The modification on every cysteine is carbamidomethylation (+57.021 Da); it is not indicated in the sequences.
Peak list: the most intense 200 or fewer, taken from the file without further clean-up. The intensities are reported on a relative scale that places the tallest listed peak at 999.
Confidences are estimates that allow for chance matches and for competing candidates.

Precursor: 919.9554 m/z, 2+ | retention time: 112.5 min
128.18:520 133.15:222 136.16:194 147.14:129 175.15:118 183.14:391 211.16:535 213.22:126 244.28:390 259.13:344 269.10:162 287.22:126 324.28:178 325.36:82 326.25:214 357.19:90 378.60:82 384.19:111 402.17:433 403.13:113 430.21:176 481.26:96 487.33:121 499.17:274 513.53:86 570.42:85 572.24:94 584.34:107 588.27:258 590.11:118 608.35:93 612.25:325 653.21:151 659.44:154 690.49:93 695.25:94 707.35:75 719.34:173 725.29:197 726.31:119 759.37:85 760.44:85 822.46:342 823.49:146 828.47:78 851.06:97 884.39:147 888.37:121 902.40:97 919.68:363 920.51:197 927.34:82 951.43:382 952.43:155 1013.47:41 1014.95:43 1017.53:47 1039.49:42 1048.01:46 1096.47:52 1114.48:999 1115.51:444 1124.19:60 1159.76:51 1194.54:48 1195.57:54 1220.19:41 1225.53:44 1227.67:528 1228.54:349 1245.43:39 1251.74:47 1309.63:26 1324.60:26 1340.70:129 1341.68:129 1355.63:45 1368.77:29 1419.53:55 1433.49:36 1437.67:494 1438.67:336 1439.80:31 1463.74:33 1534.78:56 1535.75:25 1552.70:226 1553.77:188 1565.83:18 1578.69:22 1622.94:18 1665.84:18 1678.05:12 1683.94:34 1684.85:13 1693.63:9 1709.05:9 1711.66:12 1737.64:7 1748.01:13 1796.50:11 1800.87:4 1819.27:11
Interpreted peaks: 128.18: a1; 136.16: imm Y; 147.14: y1; 244.28: y2; 259.13: a2; 269.10: b2-H2O; 287.22: b2; 384.19: b3-H2O; 402.17: b3; 403.13: b3 isotope; 430.21: y3; 481.26: b4-H2O; 499.17: b4; 584.34: a5; 588.27: y5; 612.25: b5; 659.44: y6; 707.35: b6-H2O; 719.34: y12++; 725.29: b6; 726.31: b6 isotope; 822.46: y7; 823.49: y7 isotope; 888.37: b7; 951.43: y8; 952.43: y8 isotope; 1017.53: b8; 1096.47: y9-H2O; 1114.48: y9; 1115.51: y9 isotope; 1227.67: y10; 1228.54: y10 isotope; 1251.74: b10; 1340.70: y11; 1341.68: y11 isotope; 1437.67: y12; 1438.67: y12 isotope; 1534.78: y13-H2O; 1552.70: y13; 1553.77: y13 isotope; 1578.69: b13-NH3; 1665.84: y14-H2O; 1683.94: y14; 1684.85: y14 isotope
Best hit: [Acetyl]-LMDPLLYEYAGTWPK
Certainty: likely
Precursor neutral mass: 1837.896 Da

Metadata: Taxon: Danio rerio. Sample conditions: material: extracellular vesicles. Proteolytic enzyme: trypsin. The instrument in this experiment was LTQ Orbitrap; ions were fragmented by HCD. Expect fragment mass errors of up to 0.5 m/z.